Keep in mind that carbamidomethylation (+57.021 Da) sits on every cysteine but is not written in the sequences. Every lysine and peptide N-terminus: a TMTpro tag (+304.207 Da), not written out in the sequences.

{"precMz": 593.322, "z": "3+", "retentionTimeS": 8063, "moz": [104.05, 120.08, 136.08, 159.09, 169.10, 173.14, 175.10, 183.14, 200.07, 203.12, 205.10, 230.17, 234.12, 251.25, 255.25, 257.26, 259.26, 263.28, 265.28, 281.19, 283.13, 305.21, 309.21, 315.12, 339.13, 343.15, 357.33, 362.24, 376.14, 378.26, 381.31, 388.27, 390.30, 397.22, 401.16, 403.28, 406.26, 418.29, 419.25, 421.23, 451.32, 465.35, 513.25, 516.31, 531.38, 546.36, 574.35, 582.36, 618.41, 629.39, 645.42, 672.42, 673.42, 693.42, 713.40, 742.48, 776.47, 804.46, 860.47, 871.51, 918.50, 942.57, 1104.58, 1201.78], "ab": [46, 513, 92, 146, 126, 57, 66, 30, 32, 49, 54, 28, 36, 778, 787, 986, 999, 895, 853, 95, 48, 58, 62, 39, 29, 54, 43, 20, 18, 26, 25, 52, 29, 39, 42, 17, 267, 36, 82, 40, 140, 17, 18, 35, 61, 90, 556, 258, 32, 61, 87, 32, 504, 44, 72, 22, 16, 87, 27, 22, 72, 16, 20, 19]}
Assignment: TPAVMNFMMK
Confidence: confident
Mods: only the fixed ones
Monoisotopic mass: 1776.9586 Da
Matched intensity: 28%
Observed mass: 1776.944 Da
Assignments: b3 (574.35); imm. F (120.08); b4 (673.42); b1 (406.26); y2 (582.36); y1 (451.32); a3 (546.36); b5 (804.46); a4 (645.42); b6 (918.50); y3 (713.40); whole tag (305.21); imm. M (104.05); y4 (860.47); a1 (378.26); int PAVMN (513.25); a5 (776.47)

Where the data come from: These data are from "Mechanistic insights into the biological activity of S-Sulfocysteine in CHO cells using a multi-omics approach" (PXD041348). Sample organism: Cricetulus griseus. Recorded for this sample: run type: fraction series; strain: CHO-K1 GS; material: cells; extract: tryptic peptides, high pH reversed-phase fraction; fraction: fraction 4. The sample was digested using trypsin. Analysis was carried out on timsTOF Pro.